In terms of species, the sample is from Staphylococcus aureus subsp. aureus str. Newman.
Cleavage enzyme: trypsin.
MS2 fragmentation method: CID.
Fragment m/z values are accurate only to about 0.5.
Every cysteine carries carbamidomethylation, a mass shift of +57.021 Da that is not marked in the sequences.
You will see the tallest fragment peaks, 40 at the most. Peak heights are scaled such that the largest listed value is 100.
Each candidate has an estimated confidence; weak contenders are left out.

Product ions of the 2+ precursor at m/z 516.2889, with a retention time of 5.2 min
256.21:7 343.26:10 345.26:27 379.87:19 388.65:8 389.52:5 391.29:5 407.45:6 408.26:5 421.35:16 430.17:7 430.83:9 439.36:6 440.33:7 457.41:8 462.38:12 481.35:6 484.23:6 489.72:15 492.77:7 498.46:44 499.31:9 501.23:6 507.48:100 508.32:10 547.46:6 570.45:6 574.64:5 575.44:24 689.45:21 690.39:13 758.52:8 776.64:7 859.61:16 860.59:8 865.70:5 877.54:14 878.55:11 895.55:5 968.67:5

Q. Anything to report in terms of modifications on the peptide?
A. Yes. Mods: a heavy SILAC label on R1 and a heavy SILAC label on K9.

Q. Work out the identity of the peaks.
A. p-H2O++ (507.48), b6++ (345.26), b5 (575.44), b6 (689.45), b8-H2O (859.61), b8 (877.54), b4 (462.38), y3 (343.26), b8-H2O isotope (860.59), y4 (457.41), b7-H2O (758.52), y2 (256.21), b7 (776.64), y4-NH3 (440.33), y5 (570.45), a5 (547.46), y4-H2O (439.36), b3 (391.29), y8 (865.70)

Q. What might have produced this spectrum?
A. R[Label:13C(6)15N(4)]SHALNSTK[Label:13C(6)15N(2)] (confidence 0.99)